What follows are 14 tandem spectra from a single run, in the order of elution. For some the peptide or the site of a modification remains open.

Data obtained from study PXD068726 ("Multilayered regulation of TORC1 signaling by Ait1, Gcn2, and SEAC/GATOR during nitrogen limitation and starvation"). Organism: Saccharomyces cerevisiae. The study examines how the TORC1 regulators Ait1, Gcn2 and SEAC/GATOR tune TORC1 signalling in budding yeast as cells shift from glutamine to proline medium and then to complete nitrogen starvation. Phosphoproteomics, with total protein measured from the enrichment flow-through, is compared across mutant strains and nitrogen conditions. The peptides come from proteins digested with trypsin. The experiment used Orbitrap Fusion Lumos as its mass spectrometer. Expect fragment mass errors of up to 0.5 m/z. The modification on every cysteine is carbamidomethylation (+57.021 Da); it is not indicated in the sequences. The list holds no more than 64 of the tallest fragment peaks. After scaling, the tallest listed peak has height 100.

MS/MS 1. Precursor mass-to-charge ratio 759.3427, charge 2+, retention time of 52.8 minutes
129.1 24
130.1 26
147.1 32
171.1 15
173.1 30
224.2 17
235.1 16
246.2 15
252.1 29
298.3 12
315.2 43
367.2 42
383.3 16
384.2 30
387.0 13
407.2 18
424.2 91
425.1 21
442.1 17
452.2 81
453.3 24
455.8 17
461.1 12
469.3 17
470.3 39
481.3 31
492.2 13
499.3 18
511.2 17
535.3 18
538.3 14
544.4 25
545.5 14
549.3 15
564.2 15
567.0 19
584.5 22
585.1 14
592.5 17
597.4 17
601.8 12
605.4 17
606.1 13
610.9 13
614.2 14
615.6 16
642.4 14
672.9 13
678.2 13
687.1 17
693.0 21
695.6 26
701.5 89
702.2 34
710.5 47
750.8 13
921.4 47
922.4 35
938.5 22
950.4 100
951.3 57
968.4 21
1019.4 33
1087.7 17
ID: SLNHPENEPS(ph)SVK [0.50] / SLNHPENEPSS(ph)VK [0.50]
Fragment annotation (best match):
- y1-H2O, 129.1
- y1-NH3, 130.1
- y1, 147.1
- a2, 173.1
- y2, 246.2
- b3, 315.2
- a4, 424.2
- b4, 452.2
- b4 iso1, 453.3
- y5-H3PO4, 499.3
- b10-H3PO4(2+), 544.4
- b5, 549.3
- y5, 597.4
- b6, 678.2
- precursor-H3PO4(2+), 710.5
- b8, 921.4
- b8 iso1, 922.4
- y9-H3PO4, 968.4

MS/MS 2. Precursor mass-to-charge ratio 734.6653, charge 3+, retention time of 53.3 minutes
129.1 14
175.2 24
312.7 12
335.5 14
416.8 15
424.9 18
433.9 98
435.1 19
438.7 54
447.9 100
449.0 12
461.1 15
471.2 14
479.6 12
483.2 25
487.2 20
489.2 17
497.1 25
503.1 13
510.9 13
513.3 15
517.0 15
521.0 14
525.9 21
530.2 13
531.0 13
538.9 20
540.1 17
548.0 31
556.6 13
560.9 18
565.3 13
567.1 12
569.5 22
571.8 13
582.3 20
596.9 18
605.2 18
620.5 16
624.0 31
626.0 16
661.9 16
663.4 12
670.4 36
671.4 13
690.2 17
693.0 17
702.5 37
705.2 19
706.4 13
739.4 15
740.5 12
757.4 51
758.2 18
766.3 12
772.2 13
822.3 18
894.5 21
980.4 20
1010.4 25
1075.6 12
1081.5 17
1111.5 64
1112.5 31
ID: RSQQGLSHVTSTGSSSS(ph)MER [0.45] / RSQQGLSHVTSTGSSS(ph)SMER [0.20] / RSQQGLSHVTSTGSS(ph)SSMER [0.20] / RSQQGLSHVTSTGS(ph)SSSMER [0.10]
Fragment annotation (best match):
- a1, 129.1
- y1, 175.2
- b8(2+), 447.9
- b4-NH3, 483.2
- b10-H2O(2+), 538.9
- b10(2+), 548.0
- b11-H2O(2+), 582.3
- b6 or b13(2+), 670.4
- precursor-H3PO4(3+), 702.5
- b7-H2O, 739.4
- b15(2+) or b7, 757.4
- b8, 894.5
- y10-H3PO4, 1010.4
- y11-H3PO4, 1111.5
- y11-H3PO4 iso1, 1112.5

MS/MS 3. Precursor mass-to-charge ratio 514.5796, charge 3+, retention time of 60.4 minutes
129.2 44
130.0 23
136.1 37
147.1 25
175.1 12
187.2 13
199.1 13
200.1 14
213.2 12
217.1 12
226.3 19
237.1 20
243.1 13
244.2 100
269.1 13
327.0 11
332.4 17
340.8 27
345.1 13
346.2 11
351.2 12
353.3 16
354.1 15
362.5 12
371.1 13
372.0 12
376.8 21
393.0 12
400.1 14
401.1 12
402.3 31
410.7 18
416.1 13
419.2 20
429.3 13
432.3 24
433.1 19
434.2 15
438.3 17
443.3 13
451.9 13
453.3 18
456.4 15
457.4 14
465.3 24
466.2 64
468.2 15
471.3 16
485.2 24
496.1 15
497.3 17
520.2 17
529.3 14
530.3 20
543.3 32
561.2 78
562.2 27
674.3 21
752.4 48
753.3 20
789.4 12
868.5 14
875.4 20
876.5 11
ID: KIEGGS(ph)TDIESTPK [0.55] / KIEGGST(ph)DIESTPK [0.45]
Fragment annotation (best match):
- y1-H2O, 129.2
- y1, 147.1
- b5(2+), 243.1
- y2, 244.2
- y3, 345.1
- y4, 432.3
- b5-NH3, 468.2
- b5, 485.2
- y9(2+), 529.3
- y5-H2O, 543.3
- y5, 561.2
- y5 iso1, 562.2
- y6, 674.3
- y7, 789.4

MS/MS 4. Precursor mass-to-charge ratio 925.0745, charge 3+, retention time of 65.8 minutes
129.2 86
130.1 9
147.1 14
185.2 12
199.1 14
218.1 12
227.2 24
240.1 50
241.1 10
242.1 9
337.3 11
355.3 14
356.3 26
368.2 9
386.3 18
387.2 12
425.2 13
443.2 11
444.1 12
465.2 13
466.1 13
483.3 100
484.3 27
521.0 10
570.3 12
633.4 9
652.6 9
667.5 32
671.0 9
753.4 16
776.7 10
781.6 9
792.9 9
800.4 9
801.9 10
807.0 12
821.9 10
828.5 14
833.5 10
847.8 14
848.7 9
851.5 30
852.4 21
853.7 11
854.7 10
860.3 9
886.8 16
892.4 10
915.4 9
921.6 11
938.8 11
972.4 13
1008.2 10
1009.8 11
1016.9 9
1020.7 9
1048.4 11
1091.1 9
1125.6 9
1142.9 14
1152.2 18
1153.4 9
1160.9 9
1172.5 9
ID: KEPEES(ph)VEENTSKTSS(ph)PSPSPPAAK [0.15] / KEPEES(ph)VEENTSKTS(ph)SPSPSPPAAK [0.15] / KEPEESVEENTSKTS(ph)S(ph)PSPSPPAAK [0.10] / KEPEESVEENTSKT(ph)SS(ph)PSPSPPAAK [0.10]
Fragment annotation (best match):
- y1-H2O, 129.2
- y1, 147.1
- y2, 218.1
- b2-H2O, 240.1
- b3, 355.3
- y4, 386.3
- y5, 483.3
- y6, 570.3
- y7, 667.5
- y9-H2O, 833.5
- y9, 851.5
- precursor-H3PO4(3+), 892.4

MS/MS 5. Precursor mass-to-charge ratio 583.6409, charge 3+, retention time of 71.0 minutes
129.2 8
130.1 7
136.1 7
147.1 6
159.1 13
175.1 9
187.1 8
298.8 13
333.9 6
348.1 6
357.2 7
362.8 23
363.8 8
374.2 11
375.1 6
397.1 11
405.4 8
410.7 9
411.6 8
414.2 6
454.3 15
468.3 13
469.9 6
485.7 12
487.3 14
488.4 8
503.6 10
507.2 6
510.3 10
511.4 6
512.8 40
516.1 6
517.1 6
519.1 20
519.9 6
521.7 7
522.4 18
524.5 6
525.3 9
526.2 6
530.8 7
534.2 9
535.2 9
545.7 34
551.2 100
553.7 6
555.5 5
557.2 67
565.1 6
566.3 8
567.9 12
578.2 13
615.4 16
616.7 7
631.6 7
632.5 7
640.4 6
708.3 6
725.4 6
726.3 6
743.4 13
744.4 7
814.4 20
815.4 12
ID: DVRRS(ph)QLAQQIQAR [0.99]
Fragment annotation:
- y1, 175.1
- a2, 187.1
- b5-H3PO4(2+), 298.8
- y3-NH3, 357.2
- b6-H3PO4(2+), 362.8
- y3, 374.2
- b7(2+), 468.3
- y4, 487.3
- b4-NH3, 510.3
- b9-H3PO4(2+), 519.1
- y13(3+), 545.7
- precursor-H3PO4(3+), 551.2
- b9(2+), 567.9
- y5, 615.4
- y6, 743.4
- y6 iso1, 744.4
- y7, 814.4
- y7 iso1, 815.4

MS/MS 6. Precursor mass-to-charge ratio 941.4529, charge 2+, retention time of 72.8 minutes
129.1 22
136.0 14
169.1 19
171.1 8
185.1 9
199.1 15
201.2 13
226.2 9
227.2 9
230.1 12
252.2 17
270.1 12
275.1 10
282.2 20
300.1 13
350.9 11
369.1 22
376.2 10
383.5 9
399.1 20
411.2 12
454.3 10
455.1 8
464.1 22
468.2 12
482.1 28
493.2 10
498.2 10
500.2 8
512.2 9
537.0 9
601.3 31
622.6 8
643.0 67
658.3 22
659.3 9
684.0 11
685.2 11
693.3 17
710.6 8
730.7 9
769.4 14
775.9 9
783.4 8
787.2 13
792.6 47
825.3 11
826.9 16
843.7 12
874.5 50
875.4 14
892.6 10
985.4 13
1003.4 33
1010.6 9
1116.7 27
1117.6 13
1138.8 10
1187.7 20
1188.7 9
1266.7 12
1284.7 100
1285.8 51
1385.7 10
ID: LSS(ph)ETPALESEGPQTKK [0.80] / LSSET(ph)PALESEGPQTKK [0.15]
Fragment annotation (best match):
- y1-H2O, 129.1
- b2, 201.2
- b3-H3PO4, 270.1
- y2, 275.1
- y3, 376.2
- b4-H3PO4, 399.1
- b5-H3PO4, 500.2
- y5, 601.3
- y12(2+), 643.0
- y6, 658.3
- y6 iso1, 659.3
- y7-H2O, 769.4
- y7, 787.2
- y15-H3PO4(2+), 792.6
- y8, 874.5
- y8 iso1, 875.4
- precursor-H3PO4(2+), 892.6
- y9, 1003.4
- y10, 1116.7
- y10 iso1, 1117.6
- y11, 1187.7
- y11 iso1, 1188.7
- y12-H2O, 1266.7
- y12, 1284.7
- y12 iso1, 1285.8
- y13, 1385.7

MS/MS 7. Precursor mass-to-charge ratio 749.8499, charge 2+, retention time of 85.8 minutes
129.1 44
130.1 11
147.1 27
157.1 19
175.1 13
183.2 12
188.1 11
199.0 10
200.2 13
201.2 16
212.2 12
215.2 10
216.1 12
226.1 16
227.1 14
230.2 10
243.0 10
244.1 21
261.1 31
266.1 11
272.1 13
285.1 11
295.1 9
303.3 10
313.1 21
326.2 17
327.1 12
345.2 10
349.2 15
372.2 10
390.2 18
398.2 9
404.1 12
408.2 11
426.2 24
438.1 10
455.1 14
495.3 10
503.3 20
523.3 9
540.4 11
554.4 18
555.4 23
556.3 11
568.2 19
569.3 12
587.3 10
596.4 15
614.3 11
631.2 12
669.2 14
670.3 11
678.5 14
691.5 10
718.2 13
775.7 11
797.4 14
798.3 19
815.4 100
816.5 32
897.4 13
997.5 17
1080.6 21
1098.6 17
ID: SSQTS(ph)LPSQLENK [0.98]
Fragment annotation:
- y1-H2O, 129.1
- y1, 147.1
- b2-H2O, 157.1
- b2, 175.1
- y2, 261.1
- b3-H2O, 285.1
- b3, 303.3
- y3-H2O, 372.2
- y3, 390.2
- b4, 404.1
- y7(2+), 408.2
- y4, 503.3
- y6, 718.2
- y7-H2O, 797.4
- y7, 815.4
- y7 iso1, 816.5
- y9-H3PO4, 997.5
- y10-H3PO4, 1098.6

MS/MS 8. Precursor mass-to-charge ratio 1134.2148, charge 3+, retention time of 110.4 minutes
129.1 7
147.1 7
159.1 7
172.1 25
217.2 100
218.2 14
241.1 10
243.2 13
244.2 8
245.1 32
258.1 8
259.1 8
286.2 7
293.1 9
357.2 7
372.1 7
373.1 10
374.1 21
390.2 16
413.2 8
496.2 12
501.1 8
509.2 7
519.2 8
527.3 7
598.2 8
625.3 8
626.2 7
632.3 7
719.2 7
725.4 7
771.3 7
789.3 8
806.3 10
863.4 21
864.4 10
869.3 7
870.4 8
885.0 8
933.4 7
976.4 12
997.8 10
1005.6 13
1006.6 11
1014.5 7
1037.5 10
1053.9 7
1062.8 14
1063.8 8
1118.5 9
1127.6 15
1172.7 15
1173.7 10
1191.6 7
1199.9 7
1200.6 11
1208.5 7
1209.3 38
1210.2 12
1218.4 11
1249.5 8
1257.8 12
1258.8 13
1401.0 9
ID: MLEEGNNVYEIQDLEKRS(ph)PVIGSSLENEK [0.99]
Fragment annotation:
- y1-H2O, 129.1
- y1, 147.1
- a2, 217.2
- b2, 245.1
- y2-H2O, 258.1
- y2-NH3, 259.1
- y3-H2O, 372.1
- y3-NH3, 373.1
- b3, 374.1
- y3, 390.2
- y4, 519.2
- y5, 632.3
- y6, 719.2
- b7-NH3, 771.3
- y7-NH3, 789.3
- y7, 806.3
- y8, 863.4
- y8 iso1, 864.4
- b8-H2O, 869.3
- y16-H3PO4(2+), 885.0
- y16(2+), 933.4
- y9, 976.4
- y19-H3PO4(2+), 1062.8
- y11, 1172.7
- y11 iso1, 1173.7
- y21-H3PO4(2+), 1208.5
- y21(2+), 1257.8

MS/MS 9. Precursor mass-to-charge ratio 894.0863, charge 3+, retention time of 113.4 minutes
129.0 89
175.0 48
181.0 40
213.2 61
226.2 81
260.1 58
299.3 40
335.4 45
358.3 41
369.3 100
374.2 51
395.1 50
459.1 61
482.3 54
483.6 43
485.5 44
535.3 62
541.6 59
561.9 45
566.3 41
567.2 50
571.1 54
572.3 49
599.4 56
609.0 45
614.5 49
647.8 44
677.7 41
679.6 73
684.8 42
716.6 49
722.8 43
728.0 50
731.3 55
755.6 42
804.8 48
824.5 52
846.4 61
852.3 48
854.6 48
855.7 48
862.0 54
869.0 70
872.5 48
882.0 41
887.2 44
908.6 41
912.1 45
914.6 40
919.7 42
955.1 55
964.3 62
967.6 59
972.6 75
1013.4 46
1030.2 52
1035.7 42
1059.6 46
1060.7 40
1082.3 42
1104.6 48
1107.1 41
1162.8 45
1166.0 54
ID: MQNIAPSRSS(ph)EST(ph)PTSGPPLLPPR [0.10] / MQNIAPSRS(ph)SEST(ph)PTSGPPLLPPR [0.10] / MQNIAPS(ph)RSSEST(ph)PTSGPPLLPPR [0.10] / MQNIAPSRSSES(ph)T(ph)PTSGPPLLPPR [0.10]
Fragment annotation (best match):
- y1, 175.0
- b2, 260.1
- y3, 369.3
- b3, 374.2
- y4, 482.3
- b12(2+), 684.8
- y8, 846.4
- b16-H3PO4(2+), 869.0
- y18(2+), 1013.4

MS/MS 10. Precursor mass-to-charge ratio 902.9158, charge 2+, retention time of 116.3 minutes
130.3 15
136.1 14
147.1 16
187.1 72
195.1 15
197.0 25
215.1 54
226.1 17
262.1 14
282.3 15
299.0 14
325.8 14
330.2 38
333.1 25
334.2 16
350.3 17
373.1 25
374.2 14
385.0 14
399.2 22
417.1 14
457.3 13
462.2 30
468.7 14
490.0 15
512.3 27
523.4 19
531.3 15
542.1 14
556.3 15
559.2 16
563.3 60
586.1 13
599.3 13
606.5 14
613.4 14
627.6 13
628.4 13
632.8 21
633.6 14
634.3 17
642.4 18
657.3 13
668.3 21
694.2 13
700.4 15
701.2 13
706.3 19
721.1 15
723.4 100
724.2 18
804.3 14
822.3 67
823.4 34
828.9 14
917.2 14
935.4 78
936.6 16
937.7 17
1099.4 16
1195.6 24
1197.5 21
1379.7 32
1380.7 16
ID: ITIDS(ph)PYLVCTEGEK [0.98]
Fragment annotation:
- immonium Y, 136.1
- y1, 147.1
- a2, 187.1
- b2-H2O, 197.0
- b2, 215.1
- y3, 333.1
- y4, 462.2
- b5-H3PO4, 512.3
- y5, 563.3
- y11-H3PO4(2+), 632.8
- y6-NH3, 706.3
- y6, 723.4
- y6 iso1, 724.2
- y7-H2O, 804.3
- y7, 822.3
- y7 iso1, 823.4
- y8, 935.4
- y8 iso1, 936.6
- y10, 1195.6
- y12-H3PO4, 1379.7
- y12-H3PO4 iso1, 1380.7

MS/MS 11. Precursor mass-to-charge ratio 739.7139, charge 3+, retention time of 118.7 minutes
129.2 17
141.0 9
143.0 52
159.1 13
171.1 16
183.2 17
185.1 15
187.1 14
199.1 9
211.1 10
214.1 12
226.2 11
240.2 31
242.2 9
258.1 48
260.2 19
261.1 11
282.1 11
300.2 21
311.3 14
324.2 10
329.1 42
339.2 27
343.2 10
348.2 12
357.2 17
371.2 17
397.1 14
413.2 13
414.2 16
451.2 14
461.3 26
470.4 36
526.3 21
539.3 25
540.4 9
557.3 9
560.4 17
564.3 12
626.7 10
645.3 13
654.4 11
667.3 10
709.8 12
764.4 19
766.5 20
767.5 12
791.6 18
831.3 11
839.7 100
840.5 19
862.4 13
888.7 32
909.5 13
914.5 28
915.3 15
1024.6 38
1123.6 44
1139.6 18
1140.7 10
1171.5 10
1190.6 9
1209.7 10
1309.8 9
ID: AAADLPPSMIQMEPKS(ph)PILK [0.99]
Fragment annotation:
- b2, 143.0
- y3(2+), 187.1
- b3, 214.1
- y2-H2O, 242.2
- y2, 260.2
- b4, 329.1
- a5, 414.2
- y4, 470.4
- b6, 539.3
- b6 iso1, 540.4
- y7-H3PO4, 764.4
- y13(2+), 791.6
- y15-H3PO4(2+) or y14(2+), 839.7
- y7, 862.4
- y15(2+), 888.7
- y9-H3PO4 or y19-H3PO4(2+), 1024.6

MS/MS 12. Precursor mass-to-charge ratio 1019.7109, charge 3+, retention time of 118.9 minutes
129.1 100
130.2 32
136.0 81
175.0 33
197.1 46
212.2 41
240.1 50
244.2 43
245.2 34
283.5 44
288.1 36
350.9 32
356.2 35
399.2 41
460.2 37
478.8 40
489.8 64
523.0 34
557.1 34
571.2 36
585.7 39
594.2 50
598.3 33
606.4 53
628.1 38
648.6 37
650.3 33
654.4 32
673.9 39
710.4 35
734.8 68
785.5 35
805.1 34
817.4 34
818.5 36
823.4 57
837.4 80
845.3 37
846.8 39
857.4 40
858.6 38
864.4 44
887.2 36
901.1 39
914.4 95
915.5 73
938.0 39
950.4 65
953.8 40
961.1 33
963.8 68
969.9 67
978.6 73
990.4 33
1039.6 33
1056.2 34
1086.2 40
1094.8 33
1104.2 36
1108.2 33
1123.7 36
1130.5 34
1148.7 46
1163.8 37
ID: DS(ph)EGNAQSEEEHDLERGYGSDDENS(ph)K [0.20] / DSEGNAQSEEEHDLERGYGS(ph)DDENS(ph)K [0.20] / DS(ph)EGNAQS(ph)EEEHDLERGYGSDDENSK [0.15] / DSEGNAQSEEEHDLERGY(ph)GSDDENS(ph)K [0.10]
Fragment annotation (best match):
- y1-H2O, 129.1
- immonium Y, 136.0
- y4, 557.1
- b16(2+), 953.8
- y18(2+), 1094.8

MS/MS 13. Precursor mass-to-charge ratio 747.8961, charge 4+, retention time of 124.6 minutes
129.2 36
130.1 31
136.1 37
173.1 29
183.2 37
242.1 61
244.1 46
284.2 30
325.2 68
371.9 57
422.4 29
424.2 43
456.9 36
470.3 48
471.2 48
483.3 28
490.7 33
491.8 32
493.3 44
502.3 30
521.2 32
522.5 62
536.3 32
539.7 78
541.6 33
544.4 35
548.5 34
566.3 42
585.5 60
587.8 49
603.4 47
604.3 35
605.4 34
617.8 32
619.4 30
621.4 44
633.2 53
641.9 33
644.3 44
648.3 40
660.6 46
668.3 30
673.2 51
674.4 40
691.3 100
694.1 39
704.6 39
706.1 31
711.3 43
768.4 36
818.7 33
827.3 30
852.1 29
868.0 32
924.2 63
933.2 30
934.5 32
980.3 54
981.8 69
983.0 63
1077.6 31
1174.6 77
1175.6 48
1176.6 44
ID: LQTVSQQIQPPLNVST(ph)PPPGIFGPQHK [0.50] / LQTVSQQIQPPLNVS(ph)TPPPGIFGPQHK [0.35]
Fragment annotation (best match):
- b2, 242.1
- y2, 284.2
- y5, 566.3
- y18-H3PO4(2+) or y17(2+), 933.2
- y9, 980.3
- y10, 1077.6
- y11, 1174.6
- y11 iso1, 1175.6

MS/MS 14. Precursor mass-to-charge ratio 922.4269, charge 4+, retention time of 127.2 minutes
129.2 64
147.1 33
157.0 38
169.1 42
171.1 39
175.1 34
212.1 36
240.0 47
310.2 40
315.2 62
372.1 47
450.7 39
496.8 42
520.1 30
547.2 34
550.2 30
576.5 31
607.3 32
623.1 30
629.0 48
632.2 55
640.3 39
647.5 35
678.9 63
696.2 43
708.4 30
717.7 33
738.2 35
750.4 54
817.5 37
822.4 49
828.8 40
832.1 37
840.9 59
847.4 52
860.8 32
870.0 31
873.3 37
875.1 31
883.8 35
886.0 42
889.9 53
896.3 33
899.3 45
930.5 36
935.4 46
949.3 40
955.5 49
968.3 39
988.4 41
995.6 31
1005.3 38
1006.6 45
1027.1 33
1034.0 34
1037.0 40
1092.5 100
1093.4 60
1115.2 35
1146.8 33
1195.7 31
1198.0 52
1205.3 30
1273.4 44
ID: EKSNS(ph)PTSFFDGSASST(ph)PIPVLGKPTDATGNTTSK [0.10] / EKS(ph)NS(ph)PTSFFDGSASSTPIPVLGKPTDATGNTTSK [0.10] / EKSNS(ph)PTSFFDGSAS(ph)STPIPVLGKPTDATGNTTSK [0.10] / EKSNS(ph)PTS(ph)FFDGSASSTPIPVLGKPTDATGNTTSK [0.10]
Fragment annotation (best match):
- y1, 147.1
- y5, 550.2
- y6, 607.3
- y7, 708.4
- y18(2+), 899.3
- y10, 995.6
- y11, 1092.5
- y11 iso1, 1093.4